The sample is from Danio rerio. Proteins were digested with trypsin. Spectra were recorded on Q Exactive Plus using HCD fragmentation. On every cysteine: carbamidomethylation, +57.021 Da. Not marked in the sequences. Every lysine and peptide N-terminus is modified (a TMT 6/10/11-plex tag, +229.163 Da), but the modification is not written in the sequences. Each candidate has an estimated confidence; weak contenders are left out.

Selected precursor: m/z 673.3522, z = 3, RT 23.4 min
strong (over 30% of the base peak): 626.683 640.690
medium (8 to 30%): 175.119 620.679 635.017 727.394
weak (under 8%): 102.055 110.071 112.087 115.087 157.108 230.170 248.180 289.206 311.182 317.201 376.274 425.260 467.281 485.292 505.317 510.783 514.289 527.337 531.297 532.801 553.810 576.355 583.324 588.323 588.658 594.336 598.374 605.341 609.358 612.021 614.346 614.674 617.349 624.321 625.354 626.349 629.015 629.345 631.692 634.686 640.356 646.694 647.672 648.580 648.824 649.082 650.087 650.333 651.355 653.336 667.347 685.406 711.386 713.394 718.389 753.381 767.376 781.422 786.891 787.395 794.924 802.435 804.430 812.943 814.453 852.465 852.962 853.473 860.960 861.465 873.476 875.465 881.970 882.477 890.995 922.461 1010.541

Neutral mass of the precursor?
The neutral mass is 2017.035 Da, from (m/z − 1.00728) × 3.

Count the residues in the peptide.
Peptide length = 16 residues.

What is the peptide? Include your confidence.
1. SPLASEGRLS(ph)PEPGRR, 0.99

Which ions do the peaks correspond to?
102.055 = imm(E); 112.087 = imm(R-17); 157.108 = y1-18; 175.119 = y1; 230.170 = tag ion; 289.206 = a1; 311.182 = int. PGR; 317.201 = b1; 467.281 = y4-18; 485.292 = y4; 514.289 = b8^2; 527.337 = b3; 553.810 = y10-98^2; 598.374 = b4; 605.341 = b10-98^2; 640.690 = parent-98^3; 667.347 = parent-18^3; 685.406 = b5; 711.386 = y6; 718.389 = b12-98^2; 767.376 = b12^2; 802.435 = y15-98^2; 814.453 = b6; 873.476 = b15-98^2; 922.461 = b15^2; 1010.541 = b8-17

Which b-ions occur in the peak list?
b1, b3, b4, b5, b6, b8, b12 and b15.

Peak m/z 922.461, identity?
m/z 922.461 = b15^2; the first 15 residues (SPLASEGRLSPEPGR), charge 2+.

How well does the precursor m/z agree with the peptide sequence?
With a calculated m/z of 673.3509, the error comes to +1.9 ppm.